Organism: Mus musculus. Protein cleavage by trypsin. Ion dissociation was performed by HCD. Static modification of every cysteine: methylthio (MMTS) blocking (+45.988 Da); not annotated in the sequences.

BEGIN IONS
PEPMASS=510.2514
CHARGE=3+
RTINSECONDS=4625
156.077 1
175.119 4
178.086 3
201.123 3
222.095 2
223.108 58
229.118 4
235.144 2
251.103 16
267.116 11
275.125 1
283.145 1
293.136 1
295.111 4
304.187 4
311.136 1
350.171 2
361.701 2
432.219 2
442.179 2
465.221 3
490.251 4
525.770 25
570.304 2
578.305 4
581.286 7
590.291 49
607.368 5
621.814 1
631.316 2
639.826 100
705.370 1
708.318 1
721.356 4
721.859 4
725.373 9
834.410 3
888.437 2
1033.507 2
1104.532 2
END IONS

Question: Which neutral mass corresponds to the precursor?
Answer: Neutral mass = 3 × (m/z − 1.00728) = 1527.732 Da.

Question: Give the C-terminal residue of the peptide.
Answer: Arginine (R)

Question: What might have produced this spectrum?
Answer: SYVEAQEDYLRR
Confidence: almost certain, 99%

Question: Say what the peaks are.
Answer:
- 639.826: y10(2+)
- 223.108: a2
- 590.291: y9(2+)
- 525.770: y8(2+)
- 251.103: b2
- 581.286: y9-H2O(2+)
- 607.368: y4
- 304.187: y4(2+)
- 175.119: y1
- 721.859: y11(2+) iso1
- 721.356: y11(2+)
- 490.251: y7(2+)
- 229.118: int. VE
- 201.123: int. VE-CO
- 834.410: y6-NH3
- 361.701: y5(2+)
- 350.171: b3
- 631.316: y10-NH3(2+)
- 1033.507: y8-NH3
- 705.370: y5-NH3